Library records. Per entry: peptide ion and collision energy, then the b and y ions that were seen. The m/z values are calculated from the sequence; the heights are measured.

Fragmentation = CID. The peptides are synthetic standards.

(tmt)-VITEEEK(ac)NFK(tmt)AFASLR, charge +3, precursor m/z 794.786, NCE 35
288.203 5 y2
329.239 18 b1
375.235 6 y3
442.323 20 b2
446.272 7 y4
543.370 6 b3
584.856 6 y8^2
593.341 6 y5
607.827 4 b8^2
641.877 14 y9^2
664.378 19 y6
672.413 11 b4
681.361 10 b9^2
726.930 47 y10^2
801.456 5 b5
855.972 14 y12^2
859.990 22 b10^2
895.509 24 b11^2
920.494 8 y13^2
930.498 22 b6
971.018 55 y14^2
1004.561 28 b13^2
1021.636 7 y7
1027.560 100 y15^2
1048.077 16 b14^2
1100.604 7 b7
1104.620 31 b15^2
1168.704 3 y8
1214.647 7 b8
1282.747 2 y9

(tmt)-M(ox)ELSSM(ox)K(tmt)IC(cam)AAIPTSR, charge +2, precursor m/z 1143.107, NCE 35
377.206 5 b1
460.251 100 y4
506.248 7 b2
573.336 16 y5
619.332 5 b3
644.373 12 y6
673.395 1 y10^2
706.364 3 b4
715.410 12 y7
746.912 3 y11^2
785.906 2 b9^2
790.429 7 y12^2
793.396 4 b5
821.424 1 b10^2
833.945 3 y13^2
856.943 4 b11^2
875.440 38 y8
890.487 25 y14^2
913.485 15 b12^2
955.008 16 y15^2
962.011 3 b13^2
988.524 21 y9
1056.051 9 b15^2
1297.690 7 b7
1345.782 7 y10
1410.774 10 b8
1492.818 5 y11
1570.804 5 b9
1579.850 7 y12
1641.841 6 b10
1666.882 8 y13
1712.879 11 b11
1779.966 10 y14
1825.963 68 b12
1909.008 7 y15
1923.015 1 b13

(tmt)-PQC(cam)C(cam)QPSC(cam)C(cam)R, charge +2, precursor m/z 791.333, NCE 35
327.223 4 b1
335.150 3 y2
340.136 2 y5^2
404.165 3 y6^2
455.282 22 b2
495.180 9 y3
564.196 2 y8^2
582.212 8 y4
615.312 17 b3
628.225 2 y9^2
679.265 59 y5
775.343 26 b4
807.324 12 y6
903.401 100 b5
967.354 28 y7
1000.454 4 b6
1087.486 13 b7
1127.385 17 y8
1247.517 11 b8
1255.443 9 y9
1407.547 15 b9

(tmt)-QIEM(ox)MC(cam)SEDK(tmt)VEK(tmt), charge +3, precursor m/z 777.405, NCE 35
358.229 14 b1
376.276 23 y1
471.313 6 b2
481.326 100 y4^2
505.318 11 y2
538.839 19 y5^2
600.355 20 b3
603.361 8 y6^2
604.387 10 y3
646.877 9 y7^2
726.892 52 y8^2
747.391 18 b4
792.412 1 y9^2
863.914 8 b10^2
865.930 11 y10^2
878.431 3 b5
913.449 12 b11^2
930.451 15 y11^2
961.645 7 y4
977.970 19 b12^2
986.993 18 y12^2
1038.462 5 b6
1076.672 2 y5
1205.714 2 y6
1254.537 4 b8
1292.746 1 y7
1369.564 21 b9
1452.777 1 y8

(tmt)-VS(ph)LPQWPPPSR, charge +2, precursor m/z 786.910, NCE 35
329.239 17 b1
359.204 5 y3
434.227 1 y7^2
456.257 14 y4
482.754 2 y8^2
496.237 8 b2
539.296 2 y9^2
553.309 100 y5
609.321 14 b3
622.795 2 y10^2
706.374 11 b4
739.389 50 y6
834.432 11 b5
867.447 3 y7
964.500 84 y8
1020.512 56 b6
1077.584 43 y9
1117.564 6 b7
1214.617 3 b8
1244.582 6 y10
1398.702 5 b10

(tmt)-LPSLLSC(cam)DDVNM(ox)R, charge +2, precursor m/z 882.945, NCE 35
343.254 67 b1
535.266 33 y4
640.423 11 b4
650.293 44 y5
753.507 22 b5
1012.382 22 y8
1115.597 67 b8
1125.466 11 y9
1230.624 67 b9
1422.635 100 y12

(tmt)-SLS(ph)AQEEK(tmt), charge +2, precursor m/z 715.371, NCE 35
317.202 17 b1
376.276 74 y1
417.232 11 y5^2
430.286 30 b2
500.731 19 y6^2
505.318 54 y2
557.273 12 y7^2
597.285 16 b3
634.361 59 y3
668.322 100 b4
762.419 28 y4
796.380 21 b5
833.457 100 y5
925.423 24 b6
1000.455 17 y6
1054.466 20 b7
1113.539 6 y7